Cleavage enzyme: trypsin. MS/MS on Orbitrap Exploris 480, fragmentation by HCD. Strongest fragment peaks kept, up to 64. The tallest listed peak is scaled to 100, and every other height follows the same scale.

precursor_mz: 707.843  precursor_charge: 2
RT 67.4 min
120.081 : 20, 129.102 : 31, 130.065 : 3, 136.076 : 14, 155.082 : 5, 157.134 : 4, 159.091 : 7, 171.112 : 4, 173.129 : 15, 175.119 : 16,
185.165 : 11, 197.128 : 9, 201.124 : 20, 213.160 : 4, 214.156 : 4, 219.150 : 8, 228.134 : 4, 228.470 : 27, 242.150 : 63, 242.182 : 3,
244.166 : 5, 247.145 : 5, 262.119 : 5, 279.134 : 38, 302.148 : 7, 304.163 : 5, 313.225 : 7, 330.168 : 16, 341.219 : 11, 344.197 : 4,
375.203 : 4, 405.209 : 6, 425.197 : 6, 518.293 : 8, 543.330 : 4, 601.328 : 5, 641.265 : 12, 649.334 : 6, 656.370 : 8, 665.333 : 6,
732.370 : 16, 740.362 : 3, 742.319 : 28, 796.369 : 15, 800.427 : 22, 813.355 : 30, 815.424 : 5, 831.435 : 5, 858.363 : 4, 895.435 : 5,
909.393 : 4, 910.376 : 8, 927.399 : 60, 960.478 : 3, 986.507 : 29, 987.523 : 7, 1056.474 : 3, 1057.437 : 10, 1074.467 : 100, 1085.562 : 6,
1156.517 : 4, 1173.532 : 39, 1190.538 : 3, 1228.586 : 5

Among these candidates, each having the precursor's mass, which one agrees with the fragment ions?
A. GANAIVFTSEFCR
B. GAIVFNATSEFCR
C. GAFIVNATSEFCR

Best fit: B

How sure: confident, 99%
Peaks accounted for: immonium F at 120.08 | y1 at 175.12 | int. IV-CO at 185.17 | int. IV at 213.16 | a3 at 214.16 | int. VF-CO at 219.15 | b3 at 242.15 | int. VF at 247.15 | int. FN at 262.12 | a4 at 313.23 | b4 at 341.22 | y3 at 425.20 | y5 at 641.27 | y6 at 742.32 | y7 at 813.36 | y8-H2O at 909.39 | y8-NH3 at 910.38 | y8 at 927.40 | y9-NH3 at 1057.44 | y9 at 1074.47 | y10-NH3 at 1156.52 | y10 at 1173.53
Probable co-eluting peptide: KLPGFPTQDDEVM(+15.99)MLTER/3 at m/z 708.34, with y2 at 304.16 | y3 at 405.21 | y4 at 518.29 | b5 at 543.33 | y5 at 649.33 | y6 at 796.37 | y7 at 895.44 | b11 at 1228.59